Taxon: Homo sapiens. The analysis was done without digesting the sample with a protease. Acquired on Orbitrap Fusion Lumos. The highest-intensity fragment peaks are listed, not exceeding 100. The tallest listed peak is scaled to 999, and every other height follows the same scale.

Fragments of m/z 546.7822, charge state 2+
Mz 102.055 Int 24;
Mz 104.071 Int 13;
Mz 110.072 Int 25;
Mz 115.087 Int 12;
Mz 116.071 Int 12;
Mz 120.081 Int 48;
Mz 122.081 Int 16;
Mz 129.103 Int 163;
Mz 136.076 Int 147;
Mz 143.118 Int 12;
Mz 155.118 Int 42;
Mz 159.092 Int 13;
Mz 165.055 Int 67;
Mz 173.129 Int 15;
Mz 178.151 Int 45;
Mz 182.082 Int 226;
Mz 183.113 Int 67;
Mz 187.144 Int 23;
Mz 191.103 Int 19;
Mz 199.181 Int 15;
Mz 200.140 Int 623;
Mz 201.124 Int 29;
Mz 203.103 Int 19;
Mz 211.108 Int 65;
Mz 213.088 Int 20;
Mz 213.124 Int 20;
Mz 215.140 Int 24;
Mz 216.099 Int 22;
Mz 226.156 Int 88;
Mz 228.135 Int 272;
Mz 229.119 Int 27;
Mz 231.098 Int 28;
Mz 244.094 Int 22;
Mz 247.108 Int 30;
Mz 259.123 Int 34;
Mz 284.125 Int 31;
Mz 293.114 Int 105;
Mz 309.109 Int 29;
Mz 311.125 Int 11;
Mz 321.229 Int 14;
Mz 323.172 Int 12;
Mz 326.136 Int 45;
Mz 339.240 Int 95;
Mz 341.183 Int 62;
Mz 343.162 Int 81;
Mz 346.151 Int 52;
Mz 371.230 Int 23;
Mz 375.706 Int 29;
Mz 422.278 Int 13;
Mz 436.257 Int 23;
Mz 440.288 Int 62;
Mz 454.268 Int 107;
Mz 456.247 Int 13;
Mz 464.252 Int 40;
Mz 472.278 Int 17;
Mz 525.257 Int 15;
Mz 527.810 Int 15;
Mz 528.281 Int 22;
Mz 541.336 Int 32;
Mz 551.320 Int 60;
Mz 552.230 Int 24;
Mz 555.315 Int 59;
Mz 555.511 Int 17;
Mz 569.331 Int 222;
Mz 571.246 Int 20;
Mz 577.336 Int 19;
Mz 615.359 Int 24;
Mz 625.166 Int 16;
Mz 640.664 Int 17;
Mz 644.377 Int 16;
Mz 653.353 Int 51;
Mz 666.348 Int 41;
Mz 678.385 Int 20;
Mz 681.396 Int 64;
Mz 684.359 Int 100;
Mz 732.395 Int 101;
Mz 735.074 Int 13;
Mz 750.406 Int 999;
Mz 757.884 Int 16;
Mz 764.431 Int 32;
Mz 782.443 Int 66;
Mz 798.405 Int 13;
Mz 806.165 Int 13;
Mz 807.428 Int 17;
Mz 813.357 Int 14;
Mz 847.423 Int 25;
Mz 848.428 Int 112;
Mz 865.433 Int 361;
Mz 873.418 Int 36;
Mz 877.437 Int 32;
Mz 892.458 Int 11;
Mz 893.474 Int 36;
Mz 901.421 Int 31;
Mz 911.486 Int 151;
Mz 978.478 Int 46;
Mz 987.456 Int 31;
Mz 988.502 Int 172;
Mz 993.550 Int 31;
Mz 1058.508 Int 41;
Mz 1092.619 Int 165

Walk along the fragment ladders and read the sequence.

Charge 2+ and m/z 546.7822 put the neutral mass of the precursor at 1091.550 Da.

In the y series, reading runs from the C-terminus and begins at water plus a proton (19.018):
y1 182.082: +163.064 = Y
y2 311.125: +129.043 = E
y4 525.257: +214.132 = a gap that could be L/I + T
y5 653.353: +128.096 = K
y6 750.406: +97.053 = P
y7 865.433: +115.027 = D
Between the last y ion and the whole peptide (MH+): 227.12 = a gap that could be A + R, or L/I + N, or Q + V

The b ladder begins at 1.007 (a proton) and is read from the N-terminus:
b2 228.135: +227.128 = a gap that could be A + R, or L/I + N, or Q + V
b3 343.162: +115.027 = D
b? 681.396: +338.234 = an unresolved gap
b? 782.443: +101.047 = T
b? 911.486: +129.043 = E
Last b ion to MH+ minus water: 163.06 = Y

Joining the ladders at b 681.396 and y 525.257: 113.09 = L/I

What the steps support is [227.128]DPKLTEY; they leave the rest open. Leu and Ile weigh the same, so both are written L.

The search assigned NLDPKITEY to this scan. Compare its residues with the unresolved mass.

- NL: calculated 227.127, observed 227.128
Peptide mass: 1091.550 Da (calculated).

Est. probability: 99%
Peak identities: 182.082 (y_1), 311.125 (y_2), 525.257 (y_4), 653.353 (y_5), 750.406 (y_6), 375.706 (y_6^2), 865.433 (y_7), 228.135 (b_2), 343.162 (b_3), 681.396 (b_6), 782.443 (b_7), 911.486 (b_8), 456.247 (b_8^2), 293.114 (y_2-18), 732.395 (y_6-18), 847.423 (y_7-18), 211.108 (b_2-17), 326.136 (b_3-17), 764.431 (b_7-18), 893.474 (b_8-18), 200.140 (a_2), 187.144 (IT-28 internal), 201.124 (LD-28 internal), 203.103 (TE-28 internal), 213.088 (DP internal), 215.140 (IT internal), 226.156 (PK internal), 229.119 (LD internal), 231.098 (TE internal), 339.240 (PKI internal), 341.183 (DPK internal), 440.288 (PKIT internal), 454.268 (LDPK internal), 472.278 (KITE internal), 569.331 (PKITE internal), 102.055 (immonium E), 136.076 (immonium Y)